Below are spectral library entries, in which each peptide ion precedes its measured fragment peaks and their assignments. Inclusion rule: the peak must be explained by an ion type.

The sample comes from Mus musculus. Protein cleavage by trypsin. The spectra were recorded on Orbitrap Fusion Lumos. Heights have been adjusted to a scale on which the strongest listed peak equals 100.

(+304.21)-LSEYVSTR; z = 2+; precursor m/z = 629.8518
112.087 4 R-17 immonium
136.075 38 Y immonium
158.092 14 y1-17
175.119 52 y1
259.140 11 y2-17
276.166 10 y2
305.214 33 intact tag
346.172 9 y3-17
350.172 4 internal YVS
363.198 9 y3
380.145 16 internal SEY
390.303 11 a1
418.298 24 b1
462.267 8 y4
479.214 4 internal SEYV
505.330 9 b2
606.377 6 a3
625.329 35 y5
634.372 47 b3
754.372 5 y6
769.440 9 a4
797.435 40 b4
841.404 21 y7
868.509 5 a5
896.503 9 b5
965.524 5 b6-18
983.539 4 b6
1258.695 100 p
P(correct): 0.99